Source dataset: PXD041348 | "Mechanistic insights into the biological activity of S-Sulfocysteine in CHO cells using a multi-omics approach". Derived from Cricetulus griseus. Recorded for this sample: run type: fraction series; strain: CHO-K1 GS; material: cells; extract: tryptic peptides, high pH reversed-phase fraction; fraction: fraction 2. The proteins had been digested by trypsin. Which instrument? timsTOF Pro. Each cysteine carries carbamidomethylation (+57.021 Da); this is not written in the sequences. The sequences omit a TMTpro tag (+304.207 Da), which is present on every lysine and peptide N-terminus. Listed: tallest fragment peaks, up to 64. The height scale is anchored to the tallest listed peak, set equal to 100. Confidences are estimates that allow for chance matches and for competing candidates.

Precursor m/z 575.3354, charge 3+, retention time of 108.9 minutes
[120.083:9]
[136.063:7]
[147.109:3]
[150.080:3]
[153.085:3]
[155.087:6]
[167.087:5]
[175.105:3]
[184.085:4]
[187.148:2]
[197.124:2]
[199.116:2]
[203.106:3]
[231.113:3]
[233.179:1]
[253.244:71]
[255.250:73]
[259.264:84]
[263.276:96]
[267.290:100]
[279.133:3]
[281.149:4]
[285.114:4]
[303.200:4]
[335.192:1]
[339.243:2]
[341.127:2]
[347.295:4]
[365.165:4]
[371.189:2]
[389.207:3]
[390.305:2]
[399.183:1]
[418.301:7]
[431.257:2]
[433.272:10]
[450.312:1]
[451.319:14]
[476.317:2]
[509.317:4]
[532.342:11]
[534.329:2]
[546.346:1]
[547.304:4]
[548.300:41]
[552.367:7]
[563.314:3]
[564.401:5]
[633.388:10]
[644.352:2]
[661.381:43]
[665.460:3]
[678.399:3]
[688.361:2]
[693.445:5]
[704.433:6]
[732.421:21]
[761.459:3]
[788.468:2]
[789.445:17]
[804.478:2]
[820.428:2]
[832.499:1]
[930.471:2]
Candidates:
1. QDLQLEELK [90%]
Mods: only the fixed ones | Precursor error: -9.8 ppm
What each peak is: 661.381 [b3], 548.300 [b2], 789.445 [b4], 451.319 [y1], 633.388 [a3], 433.272 [b1], 693.445 [y3], 564.401 [y2], 644.352 [b3-17], 804.478 [y4-18]